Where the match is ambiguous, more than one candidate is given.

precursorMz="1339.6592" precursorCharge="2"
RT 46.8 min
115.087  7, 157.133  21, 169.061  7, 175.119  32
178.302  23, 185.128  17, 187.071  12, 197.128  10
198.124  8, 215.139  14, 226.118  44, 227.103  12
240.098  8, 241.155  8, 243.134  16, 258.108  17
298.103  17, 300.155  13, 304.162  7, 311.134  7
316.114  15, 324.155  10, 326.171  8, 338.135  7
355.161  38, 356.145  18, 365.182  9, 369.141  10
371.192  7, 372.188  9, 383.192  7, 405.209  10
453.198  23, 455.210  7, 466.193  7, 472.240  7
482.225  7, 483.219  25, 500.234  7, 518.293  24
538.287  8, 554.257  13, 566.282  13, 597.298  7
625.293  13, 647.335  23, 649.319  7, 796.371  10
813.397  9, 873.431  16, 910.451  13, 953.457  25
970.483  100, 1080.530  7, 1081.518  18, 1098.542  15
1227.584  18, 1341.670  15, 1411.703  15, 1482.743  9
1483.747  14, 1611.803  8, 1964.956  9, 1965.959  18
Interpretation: ALEGELTPQEQAAIEQPPEELTER (confidence 99%)
Molecular formula: C114H184N30O44; Protein's organism: Scylla paramamosain; Order not fixed by the main ion series: A1-L2, E3-G4, L6-T7, P8-Q11, A13-I14, P18-E19
Peak identities:
157.13: a2+
169.06: int. EG-H2O
175.12: y1+
185.13: b2+
187.07: int. EG
197.13: int. LT-H2O
198.12: int. PQ-CO
215.14: int. LT
226.12: int. PQ
227.10: int. PE
240.10: int. QE-H2O
243.13: int. LE
258.11: int. QE
298.10: int. EGE-H2O
300.16: int. LEG
304.16: y2+
316.11: int. EGE
324.16: int. PPE
338.14: int. PEE-H2O
355.16: int. PQE
356.15: int. PEE
371.19: b4+
405.21: y3+
453.20: int. PPEE
472.24: a5+
482.23: b5-H2O+
483.22: int. PQEQ
500.23: b5+
518.29: y4+
554.26: int. PQEQA
566.28: int. PPEEL
625.29: int. PQEQAA
647.34: y5+
873.43: y7+
953.46: y8-NH3+
970.48: y8+
1080.53: y9-H2O+
1081.52: y9-NH3+
1098.54: y9+
1227.58: y10+
1411.70: y12+
1482.74: y13+
1483.75: y13+ isotope
1964.96: y17+
1965.96: y17+ isotope

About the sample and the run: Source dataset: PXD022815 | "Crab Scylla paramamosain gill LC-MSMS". Sample from Scylla paramamosain. For digestion, trypsin was used. Instrument = Orbitrap Fusion Lumos; fragmentation = HCD.